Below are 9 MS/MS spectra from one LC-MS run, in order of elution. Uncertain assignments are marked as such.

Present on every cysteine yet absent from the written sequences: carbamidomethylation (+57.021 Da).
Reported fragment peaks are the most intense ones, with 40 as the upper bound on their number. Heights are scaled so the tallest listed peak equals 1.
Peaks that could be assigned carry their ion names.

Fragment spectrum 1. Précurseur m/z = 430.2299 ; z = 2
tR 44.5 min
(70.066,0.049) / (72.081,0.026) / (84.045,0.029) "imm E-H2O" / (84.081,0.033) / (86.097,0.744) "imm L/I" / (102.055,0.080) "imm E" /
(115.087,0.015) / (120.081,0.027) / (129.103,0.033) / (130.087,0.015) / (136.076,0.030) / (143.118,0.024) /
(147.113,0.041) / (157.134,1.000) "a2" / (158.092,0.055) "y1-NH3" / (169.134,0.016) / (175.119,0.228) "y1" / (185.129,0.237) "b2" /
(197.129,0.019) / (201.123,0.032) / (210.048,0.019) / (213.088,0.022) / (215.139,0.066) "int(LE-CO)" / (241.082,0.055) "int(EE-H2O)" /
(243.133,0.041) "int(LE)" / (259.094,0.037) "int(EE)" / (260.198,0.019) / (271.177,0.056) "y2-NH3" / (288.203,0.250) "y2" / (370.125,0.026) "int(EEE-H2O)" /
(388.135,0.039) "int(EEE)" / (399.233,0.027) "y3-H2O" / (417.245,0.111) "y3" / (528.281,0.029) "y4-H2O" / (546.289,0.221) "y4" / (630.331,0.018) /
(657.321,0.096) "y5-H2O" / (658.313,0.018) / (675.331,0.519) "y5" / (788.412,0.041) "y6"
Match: ALEEELR (90%); or ALEEEIR (5%)
Share of listed intensity explained: 90%
Observed mass: 858.445 Da
Residues the ladder does not order: none

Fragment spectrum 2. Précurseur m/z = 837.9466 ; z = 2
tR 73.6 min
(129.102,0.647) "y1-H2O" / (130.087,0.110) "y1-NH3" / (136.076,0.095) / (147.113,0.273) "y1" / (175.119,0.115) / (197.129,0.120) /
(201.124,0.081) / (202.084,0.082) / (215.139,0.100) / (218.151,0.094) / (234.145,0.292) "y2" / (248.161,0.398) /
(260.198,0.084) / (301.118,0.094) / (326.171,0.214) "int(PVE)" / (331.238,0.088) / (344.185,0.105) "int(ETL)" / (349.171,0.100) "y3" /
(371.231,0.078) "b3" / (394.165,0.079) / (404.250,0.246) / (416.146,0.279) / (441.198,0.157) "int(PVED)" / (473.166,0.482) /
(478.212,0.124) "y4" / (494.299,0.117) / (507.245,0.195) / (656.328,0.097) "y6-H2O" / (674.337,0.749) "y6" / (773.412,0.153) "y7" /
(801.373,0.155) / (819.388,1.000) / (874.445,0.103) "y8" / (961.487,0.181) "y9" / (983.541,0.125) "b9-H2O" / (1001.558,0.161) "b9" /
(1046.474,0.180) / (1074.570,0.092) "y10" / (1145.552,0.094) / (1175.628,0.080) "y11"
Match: KLEETLSTVPVEDSK (99%)
Share of listed intensity explained: 48%
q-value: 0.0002
Protein match: Nuclear anchorage protein 1 (anc-1, Q9N4M4)
Position in protein: 2609-2623
Observed mass: 1673.879 Da
Residues the ladder does not order: K1-E3, P10-V11

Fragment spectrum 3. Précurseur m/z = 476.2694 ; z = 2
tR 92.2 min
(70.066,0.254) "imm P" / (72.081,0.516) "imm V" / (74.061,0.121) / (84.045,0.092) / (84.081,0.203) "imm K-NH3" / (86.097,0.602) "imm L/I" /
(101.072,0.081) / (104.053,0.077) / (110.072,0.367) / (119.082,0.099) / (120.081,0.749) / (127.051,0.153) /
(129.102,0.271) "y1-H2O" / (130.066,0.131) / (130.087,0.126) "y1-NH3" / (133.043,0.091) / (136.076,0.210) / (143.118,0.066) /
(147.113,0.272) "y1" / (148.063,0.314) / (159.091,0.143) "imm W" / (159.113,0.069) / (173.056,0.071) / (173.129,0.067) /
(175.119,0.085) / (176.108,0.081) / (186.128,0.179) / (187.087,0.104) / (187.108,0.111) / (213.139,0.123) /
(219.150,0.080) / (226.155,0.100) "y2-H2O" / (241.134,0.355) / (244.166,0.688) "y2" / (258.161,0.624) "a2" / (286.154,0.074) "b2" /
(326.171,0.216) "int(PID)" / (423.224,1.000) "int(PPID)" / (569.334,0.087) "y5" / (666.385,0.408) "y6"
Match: WVPPIDPK (75%)
Observed mass: 950.524 Da

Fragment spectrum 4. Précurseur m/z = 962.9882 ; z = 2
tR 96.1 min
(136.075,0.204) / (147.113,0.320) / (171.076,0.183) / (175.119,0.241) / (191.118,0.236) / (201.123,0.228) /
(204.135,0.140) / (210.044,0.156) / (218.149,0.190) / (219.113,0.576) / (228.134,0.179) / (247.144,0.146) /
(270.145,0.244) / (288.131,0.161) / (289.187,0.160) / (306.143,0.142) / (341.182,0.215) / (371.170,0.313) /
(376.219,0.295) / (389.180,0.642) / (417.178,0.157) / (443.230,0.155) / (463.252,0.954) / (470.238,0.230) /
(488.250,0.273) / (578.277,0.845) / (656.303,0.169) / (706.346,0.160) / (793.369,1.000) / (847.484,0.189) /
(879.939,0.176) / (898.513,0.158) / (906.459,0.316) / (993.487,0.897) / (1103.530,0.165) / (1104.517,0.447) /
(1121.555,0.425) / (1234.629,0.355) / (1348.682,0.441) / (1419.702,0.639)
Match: not identified
Observed mass: 1923.962 Da

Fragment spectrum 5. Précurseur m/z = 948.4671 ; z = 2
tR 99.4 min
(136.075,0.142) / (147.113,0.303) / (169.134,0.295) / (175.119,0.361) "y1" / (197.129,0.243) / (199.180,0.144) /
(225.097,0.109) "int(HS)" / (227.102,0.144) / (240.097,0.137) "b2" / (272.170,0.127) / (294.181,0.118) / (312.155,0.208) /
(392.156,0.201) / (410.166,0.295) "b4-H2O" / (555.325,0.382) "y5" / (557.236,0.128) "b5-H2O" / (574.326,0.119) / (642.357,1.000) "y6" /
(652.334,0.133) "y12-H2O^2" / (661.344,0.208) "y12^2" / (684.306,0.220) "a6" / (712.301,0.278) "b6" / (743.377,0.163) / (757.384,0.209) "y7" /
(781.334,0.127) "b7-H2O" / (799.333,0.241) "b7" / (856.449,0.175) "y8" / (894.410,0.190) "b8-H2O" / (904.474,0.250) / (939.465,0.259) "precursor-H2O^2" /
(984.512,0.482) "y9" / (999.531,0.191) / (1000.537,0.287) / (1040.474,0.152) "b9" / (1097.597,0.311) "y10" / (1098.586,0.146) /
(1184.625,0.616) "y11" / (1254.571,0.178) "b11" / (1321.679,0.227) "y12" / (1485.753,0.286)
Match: [-17.0265]-QQSTFHSIQVDSPPSVR (99%)
Share of listed intensity explained: 66%
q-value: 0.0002
Protein match: Low-density lipoprotein receptor-related protein (lrp-1, Q04833)
Position in protein: 22-38
Observed mass: 1894.920 Da
Residues the ladder does not order: Q1-Q2, S3-F5, P13-V16

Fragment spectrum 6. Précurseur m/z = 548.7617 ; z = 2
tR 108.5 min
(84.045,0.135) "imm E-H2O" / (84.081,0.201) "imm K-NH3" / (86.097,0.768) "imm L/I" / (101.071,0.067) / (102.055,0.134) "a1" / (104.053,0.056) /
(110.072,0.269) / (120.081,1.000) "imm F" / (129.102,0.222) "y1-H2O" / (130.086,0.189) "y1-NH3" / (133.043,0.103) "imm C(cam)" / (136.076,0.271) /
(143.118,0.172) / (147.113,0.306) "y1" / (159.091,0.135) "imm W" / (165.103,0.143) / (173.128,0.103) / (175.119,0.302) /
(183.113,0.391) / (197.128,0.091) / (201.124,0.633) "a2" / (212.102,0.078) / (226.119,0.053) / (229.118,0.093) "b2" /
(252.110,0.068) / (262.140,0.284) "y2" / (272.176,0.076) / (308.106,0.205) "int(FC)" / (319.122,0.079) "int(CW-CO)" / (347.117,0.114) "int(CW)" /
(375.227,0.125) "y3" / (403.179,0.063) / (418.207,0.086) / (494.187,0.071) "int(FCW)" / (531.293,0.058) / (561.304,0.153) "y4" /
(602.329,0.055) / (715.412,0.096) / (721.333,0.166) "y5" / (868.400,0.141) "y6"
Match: EVFCWIDK (95%)
Share of listed intensity explained: 68%
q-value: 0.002
Protein match: Phosphatidylinositol transfer protein N-terminal domain-containing protein (CELE_Y54F10AR.1, Q965T2)
Position in protein: 229-236
Observed mass: 1095.509 Da
Residues the ladder does not order: E1-V2

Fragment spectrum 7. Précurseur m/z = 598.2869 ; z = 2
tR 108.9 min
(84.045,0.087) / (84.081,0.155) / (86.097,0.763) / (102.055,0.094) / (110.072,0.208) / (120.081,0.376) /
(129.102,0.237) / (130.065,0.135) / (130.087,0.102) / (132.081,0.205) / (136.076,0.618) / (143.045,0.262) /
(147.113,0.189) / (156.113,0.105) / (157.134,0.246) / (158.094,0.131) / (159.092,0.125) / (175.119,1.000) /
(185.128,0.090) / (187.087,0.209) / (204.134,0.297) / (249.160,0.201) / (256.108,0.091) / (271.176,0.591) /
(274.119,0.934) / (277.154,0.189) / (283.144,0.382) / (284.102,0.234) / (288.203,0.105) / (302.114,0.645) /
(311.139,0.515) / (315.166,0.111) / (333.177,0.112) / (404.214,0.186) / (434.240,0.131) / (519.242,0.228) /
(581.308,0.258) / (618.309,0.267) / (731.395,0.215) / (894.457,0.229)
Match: no peptide assigned
Observed mass: 1194.559 Da

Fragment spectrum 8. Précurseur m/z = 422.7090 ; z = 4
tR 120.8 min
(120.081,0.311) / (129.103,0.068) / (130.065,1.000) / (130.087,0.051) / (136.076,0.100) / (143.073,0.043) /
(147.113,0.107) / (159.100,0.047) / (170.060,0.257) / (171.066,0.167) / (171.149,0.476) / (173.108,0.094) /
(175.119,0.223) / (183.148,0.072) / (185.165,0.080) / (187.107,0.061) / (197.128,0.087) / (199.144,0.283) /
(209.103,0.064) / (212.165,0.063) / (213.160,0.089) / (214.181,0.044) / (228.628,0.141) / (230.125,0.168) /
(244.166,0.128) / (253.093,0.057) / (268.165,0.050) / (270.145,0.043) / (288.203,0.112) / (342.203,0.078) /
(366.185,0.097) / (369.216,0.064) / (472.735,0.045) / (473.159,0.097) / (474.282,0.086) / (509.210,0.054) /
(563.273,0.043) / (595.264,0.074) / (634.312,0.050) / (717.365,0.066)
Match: no reliable match
Observed mass: 1686.807 Da

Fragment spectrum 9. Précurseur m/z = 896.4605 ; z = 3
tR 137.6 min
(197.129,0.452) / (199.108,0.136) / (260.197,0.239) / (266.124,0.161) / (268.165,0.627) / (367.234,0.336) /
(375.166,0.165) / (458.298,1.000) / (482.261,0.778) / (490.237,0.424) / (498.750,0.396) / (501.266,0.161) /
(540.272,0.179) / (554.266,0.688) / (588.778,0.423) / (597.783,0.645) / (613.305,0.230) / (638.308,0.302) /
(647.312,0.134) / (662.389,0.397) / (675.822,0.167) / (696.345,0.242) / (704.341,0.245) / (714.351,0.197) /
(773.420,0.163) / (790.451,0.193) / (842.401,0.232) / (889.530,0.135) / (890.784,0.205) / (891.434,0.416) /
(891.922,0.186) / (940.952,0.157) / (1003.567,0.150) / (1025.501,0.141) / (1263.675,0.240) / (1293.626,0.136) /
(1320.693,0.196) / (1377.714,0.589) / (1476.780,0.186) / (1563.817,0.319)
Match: no confident match
Observed mass: 2686.360 Da

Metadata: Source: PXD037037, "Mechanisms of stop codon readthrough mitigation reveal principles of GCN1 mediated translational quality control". Species listed for the study: Caenorhabditis elegans and Homo sapiens. Worm lysates were used for GFP-Trap or UV-crosslinked biotinylated-probe mRNA pull-down. Bound proteins were digested on-bead with the iST kit (trypsin) and measured label-free on a Q Exactive HF. For digestion, trypsin was used. The instrument in this experiment was Q Exactive HF; ions were fragmented by HCD.